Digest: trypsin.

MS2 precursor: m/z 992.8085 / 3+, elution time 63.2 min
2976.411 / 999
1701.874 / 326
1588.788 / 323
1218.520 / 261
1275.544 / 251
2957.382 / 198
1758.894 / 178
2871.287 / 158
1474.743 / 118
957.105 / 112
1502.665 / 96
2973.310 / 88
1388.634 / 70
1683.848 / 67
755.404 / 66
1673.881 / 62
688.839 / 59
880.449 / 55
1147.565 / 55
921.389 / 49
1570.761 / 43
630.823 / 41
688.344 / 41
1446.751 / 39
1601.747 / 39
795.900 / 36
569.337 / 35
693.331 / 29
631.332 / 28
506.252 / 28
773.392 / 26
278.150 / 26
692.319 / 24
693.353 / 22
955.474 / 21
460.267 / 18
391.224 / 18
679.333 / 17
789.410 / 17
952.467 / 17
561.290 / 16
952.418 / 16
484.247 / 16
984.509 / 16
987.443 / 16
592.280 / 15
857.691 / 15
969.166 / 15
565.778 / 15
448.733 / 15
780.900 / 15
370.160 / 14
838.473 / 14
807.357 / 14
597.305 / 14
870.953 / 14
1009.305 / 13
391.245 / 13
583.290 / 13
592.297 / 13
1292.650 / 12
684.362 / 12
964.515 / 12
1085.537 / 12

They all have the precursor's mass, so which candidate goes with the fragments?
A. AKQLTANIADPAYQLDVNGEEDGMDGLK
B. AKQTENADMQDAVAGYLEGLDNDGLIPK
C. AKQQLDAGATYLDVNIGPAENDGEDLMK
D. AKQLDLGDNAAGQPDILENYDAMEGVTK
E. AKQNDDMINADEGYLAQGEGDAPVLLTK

Answer: C

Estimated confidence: confident
Assigned peaks: 278.15 -> y2, 484.25 -> b10-NH3 2+, 506.25 -> y4, 565.78 -> b11-NH3 2+, 569.34 -> b5, 630.82 -> b12 2+, 679.33 -> b13-H2O 2+, 684.36 -> b6, 688.34 -> b13 2+, 692.32 -> y6, 755.40 -> b7, 807.36 -> y7, 870.95 -> b17-H2O 2+, 921.39 -> y8, 955.47 -> b19-NH3 2+, 984.51 -> b10, 1085.54 -> b21 2+, 1147.57 -> b11, 1218.52 -> y11, 1275.54 -> y12, 1388.63 -> y13, 1446.75 -> a14, 1474.74 -> b14, 1502.67 -> y14, 1570.76 -> b15-H2O, 1588.79 -> b15, 1601.75 -> y15, 1673.88 -> a16, 1683.85 -> b16-H2O, 1701.87 -> b16, 1758.89 -> b17, 2976.41 -> prec